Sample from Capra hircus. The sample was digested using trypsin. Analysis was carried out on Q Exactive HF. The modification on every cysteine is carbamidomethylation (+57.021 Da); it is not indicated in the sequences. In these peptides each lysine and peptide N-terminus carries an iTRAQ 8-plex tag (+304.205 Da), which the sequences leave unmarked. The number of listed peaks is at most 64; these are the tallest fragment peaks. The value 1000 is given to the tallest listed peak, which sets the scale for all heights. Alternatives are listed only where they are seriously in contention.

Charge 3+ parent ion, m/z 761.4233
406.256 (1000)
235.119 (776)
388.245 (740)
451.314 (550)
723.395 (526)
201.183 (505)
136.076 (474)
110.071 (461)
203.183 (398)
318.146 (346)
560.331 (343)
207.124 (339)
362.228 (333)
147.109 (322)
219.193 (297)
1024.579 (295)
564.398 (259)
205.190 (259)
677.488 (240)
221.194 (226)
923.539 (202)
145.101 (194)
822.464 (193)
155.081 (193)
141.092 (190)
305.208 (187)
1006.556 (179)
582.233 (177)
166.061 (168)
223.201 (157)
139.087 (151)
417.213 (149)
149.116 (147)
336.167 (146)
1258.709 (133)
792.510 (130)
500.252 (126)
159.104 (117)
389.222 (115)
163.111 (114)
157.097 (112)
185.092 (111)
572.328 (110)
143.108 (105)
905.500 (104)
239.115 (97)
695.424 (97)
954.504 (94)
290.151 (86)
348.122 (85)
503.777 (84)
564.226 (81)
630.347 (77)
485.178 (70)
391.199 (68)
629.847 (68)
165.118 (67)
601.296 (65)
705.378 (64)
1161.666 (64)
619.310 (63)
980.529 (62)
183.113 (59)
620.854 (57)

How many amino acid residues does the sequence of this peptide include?
Its length is 15 residues.

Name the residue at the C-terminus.
K (lysine).

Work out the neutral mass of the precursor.
Take the m/z, subtract 1.00728, multiply what remains by 3, and you get 2281.248 Da.

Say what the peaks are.
406.256 (b1), 235.119 (int PH), 388.245 (y4-NH3^2), 451.314 (y1), 723.395 (b4), 136.076 (imm. Y), 110.071 (imm. H), 318.146 (int PGY), 560.331 (b3), 207.124 (int PH-CO), 1024.579 (b7), 564.398 (y2), 677.488 (y3), 923.539 (y5), 822.464 (b5), 155.081 (int PG), 1006.556 (b7-H2O), 582.233 (int PHTMD), 417.213 (int PGYV), 336.167 (int TPH), 1258.709 (y8), 792.510 (y4), 572.328 (y7-H2O^2), 905.500 (b6-H2O), 239.115 (int HT), 348.122 (int TMD), 630.347 (b9^2 iso1), 485.178 (int HTMD), 629.847 (b9^2), 705.378 (b4-H2O), 1161.666 (y7), 619.310 (int PGYVTT), 620.854 (y8-H2O^2)

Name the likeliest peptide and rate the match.
1. TPGYVTTPHTMDLLK, probability 0.99

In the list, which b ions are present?
b1, b3, b4, b5, b7 and b9.

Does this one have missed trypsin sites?
No site was missed.

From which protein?
Glutamine--tRNA ligase (QARS1, A0A452FR55), residues 240 to 254 (not unique: other genes encoding it, 1).